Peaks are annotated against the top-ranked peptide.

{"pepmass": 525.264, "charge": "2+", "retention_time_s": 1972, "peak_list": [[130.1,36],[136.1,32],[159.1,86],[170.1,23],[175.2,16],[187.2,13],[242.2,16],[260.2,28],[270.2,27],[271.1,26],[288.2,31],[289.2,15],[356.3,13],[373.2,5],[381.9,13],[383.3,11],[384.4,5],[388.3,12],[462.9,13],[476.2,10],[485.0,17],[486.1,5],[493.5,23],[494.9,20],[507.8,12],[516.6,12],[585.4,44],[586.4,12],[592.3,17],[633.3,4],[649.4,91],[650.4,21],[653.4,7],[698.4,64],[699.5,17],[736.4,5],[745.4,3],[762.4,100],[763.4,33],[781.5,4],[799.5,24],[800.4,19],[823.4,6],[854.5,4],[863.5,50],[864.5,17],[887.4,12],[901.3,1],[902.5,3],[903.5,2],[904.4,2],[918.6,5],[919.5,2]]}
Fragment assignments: 175.2 (y(1) +R), 289.2 (y(2) +N), 388.3 (y(3) +V), 592.3 (y(5) +GM(ox)), 649.4 (y(6) +G), 762.4 (y(7) +L), 381.9 (y(7)(2+)), 863.5 (y(8) +T), 288.2 (b(2) +WT), 745.4 (y(7)-NH3), 270.2 (b(2)-H2O), 383.3 (b(3)-H2O), 260.2 (a(2)), 373.2 (a(3)), 516.6 (p-H2O(2+)), 650.4 (y(6) 13C), 763.4 (y(7) 13C), 864.5 (y(8) 13C)
Candidate: WTLGGM(ox)VNR, 99%
PTMs: oxidation on M6
Theoretical neutral mass: 1048.5124 Da
Matched intensity: 46%
Protein's organism: Homo sapiens
Observed mass: 1048.513 Da

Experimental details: Sample origin: Homo sapiens. Sample conditions: strain: MDA-MB-231; material: cell lysate; treatment: plated on fibrillar type I collagen; time: 90 min on collagen; extract: anti-GFP immunoprecipitation (GFP-Trap), on-bead digest. enzyme=trypsin. Acquired on Orbitrap Fusion with HCD. Fragments were measured at unit resolution, so match them within 0.5 m/z.